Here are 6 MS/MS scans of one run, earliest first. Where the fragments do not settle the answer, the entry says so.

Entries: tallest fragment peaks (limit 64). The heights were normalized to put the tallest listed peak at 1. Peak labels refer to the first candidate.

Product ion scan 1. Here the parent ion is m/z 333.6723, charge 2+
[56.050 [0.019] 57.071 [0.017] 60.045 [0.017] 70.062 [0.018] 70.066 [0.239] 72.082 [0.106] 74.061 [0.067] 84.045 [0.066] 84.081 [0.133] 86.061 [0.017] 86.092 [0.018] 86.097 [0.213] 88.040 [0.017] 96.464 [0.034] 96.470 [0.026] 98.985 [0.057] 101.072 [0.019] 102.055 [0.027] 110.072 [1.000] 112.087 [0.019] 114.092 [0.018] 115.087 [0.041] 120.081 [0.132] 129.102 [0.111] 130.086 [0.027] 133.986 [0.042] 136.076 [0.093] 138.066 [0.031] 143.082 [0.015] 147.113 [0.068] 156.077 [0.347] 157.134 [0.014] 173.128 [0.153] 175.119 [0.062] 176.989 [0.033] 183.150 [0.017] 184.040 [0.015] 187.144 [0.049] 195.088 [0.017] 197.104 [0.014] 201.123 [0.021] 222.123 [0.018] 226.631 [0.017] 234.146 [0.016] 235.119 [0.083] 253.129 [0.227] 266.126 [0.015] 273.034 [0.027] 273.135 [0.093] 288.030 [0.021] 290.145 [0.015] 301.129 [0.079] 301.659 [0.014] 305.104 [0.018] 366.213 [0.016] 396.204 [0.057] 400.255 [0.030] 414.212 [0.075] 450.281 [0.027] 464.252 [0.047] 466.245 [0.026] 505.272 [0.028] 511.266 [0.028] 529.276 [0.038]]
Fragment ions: none made
Peptide candidates: none found
Measured neutral mass: 665.330 Da

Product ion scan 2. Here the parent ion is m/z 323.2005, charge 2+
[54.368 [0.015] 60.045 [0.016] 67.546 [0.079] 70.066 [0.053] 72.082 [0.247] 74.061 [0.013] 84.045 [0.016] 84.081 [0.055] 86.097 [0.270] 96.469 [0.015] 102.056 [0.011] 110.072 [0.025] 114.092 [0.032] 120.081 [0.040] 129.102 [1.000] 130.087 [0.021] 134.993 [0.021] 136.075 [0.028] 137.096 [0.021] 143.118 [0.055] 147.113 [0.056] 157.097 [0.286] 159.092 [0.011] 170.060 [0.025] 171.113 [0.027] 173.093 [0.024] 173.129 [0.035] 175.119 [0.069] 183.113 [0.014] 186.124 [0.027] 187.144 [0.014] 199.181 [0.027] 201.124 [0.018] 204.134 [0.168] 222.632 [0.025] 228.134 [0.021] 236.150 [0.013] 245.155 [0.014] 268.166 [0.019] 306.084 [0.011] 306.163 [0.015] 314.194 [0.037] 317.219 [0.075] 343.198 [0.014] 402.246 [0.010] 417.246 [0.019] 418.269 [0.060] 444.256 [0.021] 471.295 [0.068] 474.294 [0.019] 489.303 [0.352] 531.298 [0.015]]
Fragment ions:
| m/z | ion |
|---|---|
| 147.113 | y1 |
| 204.134 | y2 |
| 317.219 | y3 |
| 418.269 | y4 |
| 489.303 | y5 |
| 245.155 | y5 2+ |
| 157.097 | b2 |
| 228.134 | b3 |
| 130.087 | y1-NH3 |
| 186.124 | y2-H2O |
| 201.124 | y4-NH3 2+ |
| 471.295 | y5-H2O |
| 236.150 | y5-H2O 2+ |
| 129.102 | a2 |
| 314.194 | precursor-H2O 2+ |
| 143.118 | int. VA-CO |
| 171.113 | int. VA |
| 173.093 | int. AT |
| 343.198 | int. ATIG |
| 72.082 | imm. V |
| 74.061 | imm. T |
| 84.081 | imm. K-NH3 |
| 86.097 | imm. L/I |
Peptide candidates:
  GVATIGK	0.75
  something else	0.25
Measured neutral mass: 644.386 Da

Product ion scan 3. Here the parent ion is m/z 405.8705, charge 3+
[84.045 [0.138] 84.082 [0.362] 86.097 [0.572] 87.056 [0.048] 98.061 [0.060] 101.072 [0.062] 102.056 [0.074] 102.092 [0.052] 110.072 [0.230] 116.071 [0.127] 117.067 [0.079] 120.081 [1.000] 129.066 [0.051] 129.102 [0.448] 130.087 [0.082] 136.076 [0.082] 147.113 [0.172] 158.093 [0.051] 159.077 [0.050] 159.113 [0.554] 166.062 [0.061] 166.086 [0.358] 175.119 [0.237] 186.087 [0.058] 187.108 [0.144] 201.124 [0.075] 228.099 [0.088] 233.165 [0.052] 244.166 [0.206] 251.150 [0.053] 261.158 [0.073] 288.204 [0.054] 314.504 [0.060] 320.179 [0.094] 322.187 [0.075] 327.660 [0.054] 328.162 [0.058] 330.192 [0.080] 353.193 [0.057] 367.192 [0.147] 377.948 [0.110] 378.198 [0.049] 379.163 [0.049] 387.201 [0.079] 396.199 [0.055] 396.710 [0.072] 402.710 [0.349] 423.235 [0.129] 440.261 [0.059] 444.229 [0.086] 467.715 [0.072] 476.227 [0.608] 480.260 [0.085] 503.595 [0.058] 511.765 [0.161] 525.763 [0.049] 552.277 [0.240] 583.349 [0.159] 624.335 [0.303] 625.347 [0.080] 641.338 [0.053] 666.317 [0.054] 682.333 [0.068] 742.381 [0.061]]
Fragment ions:
| m/z | ion |
|---|---|
| 166.086 | y1 |
| 367.192 | b6 2+ |
| 402.710 | b7 2+ |
| 476.227 | b8 2+ |
| 525.763 | b9 2+ |
| 353.193 | b3-H2O |
| 467.715 | b8-NH3 2+ |
| 84.045 | imm. Q-NH3 |
| 84.082 | imm. K-NH3 |
| 87.056 | imm. N |
| 101.072 | imm. Q |
| 110.072 | imm. H |
| 120.081 | imm. F |
Peptide candidates:
  KNQQPHAM[+15.9949]VF	0.50
  something else	0.50
Measured neutral mass: 1214.590 Da

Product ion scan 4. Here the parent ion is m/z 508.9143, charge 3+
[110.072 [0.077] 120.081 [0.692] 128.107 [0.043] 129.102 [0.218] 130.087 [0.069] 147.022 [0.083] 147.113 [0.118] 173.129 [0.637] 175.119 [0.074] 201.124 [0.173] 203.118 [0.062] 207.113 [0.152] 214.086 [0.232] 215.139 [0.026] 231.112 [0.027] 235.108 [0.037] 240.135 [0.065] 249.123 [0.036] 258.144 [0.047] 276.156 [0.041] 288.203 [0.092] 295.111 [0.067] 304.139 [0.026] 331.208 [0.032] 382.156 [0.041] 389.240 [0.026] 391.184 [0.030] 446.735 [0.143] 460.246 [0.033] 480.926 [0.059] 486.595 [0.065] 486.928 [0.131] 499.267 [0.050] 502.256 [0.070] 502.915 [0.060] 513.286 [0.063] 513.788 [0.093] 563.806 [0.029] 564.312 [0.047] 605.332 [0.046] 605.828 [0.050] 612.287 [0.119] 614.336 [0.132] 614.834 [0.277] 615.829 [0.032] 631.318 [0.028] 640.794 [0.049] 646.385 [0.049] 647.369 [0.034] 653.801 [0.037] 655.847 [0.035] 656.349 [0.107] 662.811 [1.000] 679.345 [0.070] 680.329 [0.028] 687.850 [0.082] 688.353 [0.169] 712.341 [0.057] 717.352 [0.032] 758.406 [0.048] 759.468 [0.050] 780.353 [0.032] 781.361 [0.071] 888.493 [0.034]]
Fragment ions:
| m/z | ion |
|---|---|
| 175.119 | y1 |
| 331.208 | y3 |
| 460.246 | y4 |
| 446.735 | y7 2+ |
| 612.287 | y10 2+ |
| 662.811 | y11 2+ |
| 712.341 | y12 2+ |
| 201.124 | b2 |
| 653.801 | y11-H2O 2+ |
| 173.129 | a2 |
| 502.915 | precursor-H2O 3+ |
| 120.081 | imm. F |
Peptide candidates:
  TVTSEDERFEGVR	0.85
  something else	0.15
Modified residues: none
Matched intensity: 45%
Protein match: choline-phosphate cytidylyltransferase (WBGene00304995, A0A8R1Z8J4)
Measured neutral mass: 1523.721 Da

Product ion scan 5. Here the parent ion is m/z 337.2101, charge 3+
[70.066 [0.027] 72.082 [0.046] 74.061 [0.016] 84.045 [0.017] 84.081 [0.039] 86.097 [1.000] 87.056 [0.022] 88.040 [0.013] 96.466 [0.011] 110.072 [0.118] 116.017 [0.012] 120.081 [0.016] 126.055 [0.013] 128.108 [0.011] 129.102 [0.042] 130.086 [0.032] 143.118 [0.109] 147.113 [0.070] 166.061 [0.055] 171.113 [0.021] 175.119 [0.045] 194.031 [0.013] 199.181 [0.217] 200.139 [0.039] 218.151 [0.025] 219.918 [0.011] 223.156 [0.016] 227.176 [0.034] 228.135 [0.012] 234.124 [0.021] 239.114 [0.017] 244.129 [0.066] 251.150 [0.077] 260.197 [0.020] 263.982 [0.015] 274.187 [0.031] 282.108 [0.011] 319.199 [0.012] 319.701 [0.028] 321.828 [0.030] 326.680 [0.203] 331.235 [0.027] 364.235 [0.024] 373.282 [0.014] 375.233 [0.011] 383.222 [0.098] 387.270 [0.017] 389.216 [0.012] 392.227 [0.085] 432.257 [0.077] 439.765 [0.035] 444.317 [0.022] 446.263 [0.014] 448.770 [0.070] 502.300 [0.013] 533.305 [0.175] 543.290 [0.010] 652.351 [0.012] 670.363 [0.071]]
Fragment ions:
| m/z | ion |
|---|---|
| 175.119 | y1 |
| 375.233 | y3 |
| 432.257 | y4 |
| 533.305 | y5 |
| 670.363 | y6 |
| 392.227 | y7 2+ |
| 448.770 | y8 2+ |
| 227.176 | b2 |
| 652.351 | y6-H2O |
| 326.680 | y6-H2O 2+ |
| 383.222 | y7-H2O 2+ |
| 439.765 | y8-H2O 2+ |
| 199.181 | a2 |
| 223.156 | int. IH-CO |
| 239.114 | int. HT |
| 251.150 | int. IH |
| 364.235 | int. LIH |
| 72.082 | imm. V |
| 74.061 | imm. T |
| 86.097 | imm. L/I |
| 110.072 | imm. H |
Peptide candidates:
  LLIHTGVTR	0.95
Modified residues: none
Matched intensity: 72%
Measured neutral mass: 1008.608 Da

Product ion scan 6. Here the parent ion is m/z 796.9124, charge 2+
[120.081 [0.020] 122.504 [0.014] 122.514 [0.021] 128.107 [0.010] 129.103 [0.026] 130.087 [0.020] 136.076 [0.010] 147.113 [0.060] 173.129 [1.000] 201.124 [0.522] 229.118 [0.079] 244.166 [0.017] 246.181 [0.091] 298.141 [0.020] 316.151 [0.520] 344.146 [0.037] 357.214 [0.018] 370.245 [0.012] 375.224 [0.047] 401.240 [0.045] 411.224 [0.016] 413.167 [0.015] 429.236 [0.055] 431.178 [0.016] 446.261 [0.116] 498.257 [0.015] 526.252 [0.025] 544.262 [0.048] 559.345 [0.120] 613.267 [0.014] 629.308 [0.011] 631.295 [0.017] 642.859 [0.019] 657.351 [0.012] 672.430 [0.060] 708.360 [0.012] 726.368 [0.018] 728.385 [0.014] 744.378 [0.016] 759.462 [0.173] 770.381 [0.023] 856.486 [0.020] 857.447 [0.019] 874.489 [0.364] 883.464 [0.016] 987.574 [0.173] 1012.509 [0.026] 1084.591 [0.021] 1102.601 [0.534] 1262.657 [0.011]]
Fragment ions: none made
Peptide candidates: no reliable match
Measured neutral mass: 1591.810 Da

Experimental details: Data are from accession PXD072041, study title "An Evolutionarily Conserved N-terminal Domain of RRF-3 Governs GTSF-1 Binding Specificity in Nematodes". Species listed for the study: Caenorhabditis briggsae and Pristionchus pacificus. Recorded for this sample: material: whole animals (gravid adults); genotype: wild type; treatment: IgG control (rabbit IgG); time: adult; extract: immunoprecipitation. Protease for the digest: trypsin. Fragmentation: HCD; instrument: Q Exactive Plus.